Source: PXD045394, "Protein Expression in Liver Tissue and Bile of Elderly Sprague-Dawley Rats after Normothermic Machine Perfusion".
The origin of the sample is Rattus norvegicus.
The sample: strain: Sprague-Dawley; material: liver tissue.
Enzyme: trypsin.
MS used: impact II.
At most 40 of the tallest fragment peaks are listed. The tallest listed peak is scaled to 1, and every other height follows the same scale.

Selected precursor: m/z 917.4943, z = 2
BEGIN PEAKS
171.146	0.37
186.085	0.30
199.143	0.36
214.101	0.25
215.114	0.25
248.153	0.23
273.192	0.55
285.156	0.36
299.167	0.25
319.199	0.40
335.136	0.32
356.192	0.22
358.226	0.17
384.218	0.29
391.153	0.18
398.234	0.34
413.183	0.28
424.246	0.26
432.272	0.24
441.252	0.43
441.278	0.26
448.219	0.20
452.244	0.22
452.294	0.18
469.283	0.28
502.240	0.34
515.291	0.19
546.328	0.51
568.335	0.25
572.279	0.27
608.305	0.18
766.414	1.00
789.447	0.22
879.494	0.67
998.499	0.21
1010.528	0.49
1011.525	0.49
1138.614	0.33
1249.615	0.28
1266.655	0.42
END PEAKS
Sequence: VVGQLAQQMIGYNLATK
Confidence: secure, 99%
PTMs: none
Formula: C81H136N22O24S
Mass error: -4.3 ppm
Explained intensity: 52%
Bonds covered: 9 of 16
Protein: Succinate--CoA ligase [GDP-forming] subunit beta, mitochondrial (Suclg2, A0A8I6AHY6)
Location: 122-138
Organism: Rattus norvegicus
Measured neutral mass: 1832.974 Da
Residues whose order the peaks leave open: G3-Q4, L5-A6, G11-Y12, N13-L14, A15-K17
Peak identities:
a2 171.15
b2 199.14
internal VGQ 285.16
y3 319.20
internal GYN 335.14
b4 384.22
internal IGYN 448.22
y5 546.33
b6 568.34
y7 766.41
y8 879.49
y9 1010.53
y9 13C 1011.53
y10 1138.61
y11-NH3 1249.62
y11 1266.66